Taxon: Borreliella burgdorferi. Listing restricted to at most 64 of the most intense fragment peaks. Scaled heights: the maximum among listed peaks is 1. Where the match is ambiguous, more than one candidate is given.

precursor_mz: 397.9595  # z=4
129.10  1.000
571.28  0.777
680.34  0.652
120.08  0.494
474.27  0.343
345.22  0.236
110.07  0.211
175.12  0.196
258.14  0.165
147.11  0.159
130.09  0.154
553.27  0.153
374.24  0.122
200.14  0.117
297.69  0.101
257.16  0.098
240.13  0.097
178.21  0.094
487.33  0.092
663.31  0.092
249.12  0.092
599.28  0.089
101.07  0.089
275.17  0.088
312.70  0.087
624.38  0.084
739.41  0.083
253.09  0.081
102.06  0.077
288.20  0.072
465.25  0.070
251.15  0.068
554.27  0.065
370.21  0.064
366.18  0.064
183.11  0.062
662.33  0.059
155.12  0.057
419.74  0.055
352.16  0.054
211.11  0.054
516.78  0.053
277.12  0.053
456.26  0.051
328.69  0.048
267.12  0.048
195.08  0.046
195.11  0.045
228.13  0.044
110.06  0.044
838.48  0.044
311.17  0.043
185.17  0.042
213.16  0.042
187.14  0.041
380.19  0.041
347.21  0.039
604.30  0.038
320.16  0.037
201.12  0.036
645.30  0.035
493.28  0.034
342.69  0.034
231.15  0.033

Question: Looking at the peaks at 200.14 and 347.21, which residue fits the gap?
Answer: The two peaks differ by 147.07; this matches phenylalanine (F), residue mass 147.07.

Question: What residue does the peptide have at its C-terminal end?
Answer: K, that is, lysine.

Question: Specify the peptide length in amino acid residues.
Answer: The peptide is 13 residues long.

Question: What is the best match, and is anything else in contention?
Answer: AKFEQM(+15.99)VDHLVQK (0.99)

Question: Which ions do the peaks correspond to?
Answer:
* 101.07 = imm. Q
* 102.06 = imm. E
* 110.07 = imm. H
* 120.08 = imm. F
* 129.10 = y1-H2O
* 130.09 = y1-NH3
* 147.11 = y1
* 183.11 = b2-NH3
* 200.14 = b2
* 257.16 = y2-H2O
* 258.14 = y2-NH3
* 275.17 = y2
* 312.70 = y5^2
* 347.21 = b3
* 352.16 = int VDH
* 366.18 = int DHL
* 370.21 = y6^2
* 374.24 = y3
* 419.74 = y7^2
* 465.25 = int VDHL
* 487.33 = y4
* 624.38 = y5
* 739.41 = y6
* 838.48 = y7

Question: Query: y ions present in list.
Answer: y1, y2, y3, y4, y5, y6 and y7.

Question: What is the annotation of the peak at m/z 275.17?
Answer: The identity of the m/z 275.17 peak is y2: the last 2 residues (QK), charge 1+.

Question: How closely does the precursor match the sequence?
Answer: The calculated value is m/z 397.9593, and the resulting error is +0.6 ppm.